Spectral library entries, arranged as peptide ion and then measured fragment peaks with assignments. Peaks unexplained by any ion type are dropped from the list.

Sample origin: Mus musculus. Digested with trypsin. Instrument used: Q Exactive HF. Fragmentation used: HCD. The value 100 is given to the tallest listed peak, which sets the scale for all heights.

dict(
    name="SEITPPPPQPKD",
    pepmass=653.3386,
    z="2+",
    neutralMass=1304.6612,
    peakList=[
    (189.087, 41, "a2"),
    (199.071, 13, "b2-H2O"),
    (217.082, 100, "b2"),
    (323.171, 17, "int(PPQ)"),
    (330.167, 29, "b3"),
    (341.181, 11, "y6 2+"),
    (359.193, 21, "y3"),
    (389.708, 13, "y7 2+"),
    (420.224, 13, "int(PPPQ)"),
    (431.216, 17, "b4"),
    (438.235, 44, "y8 2+"),
    (517.280, 14, "int(PPPPQ)"),
    (548.318, 11, "int(PPQPK)"),
    (584.306, 15, "y5"),
    (681.358, 54, "y6"),
    (778.409, 49, "y7"),
    (875.462, 94, "y8")
]
)
Chance of being right: 99%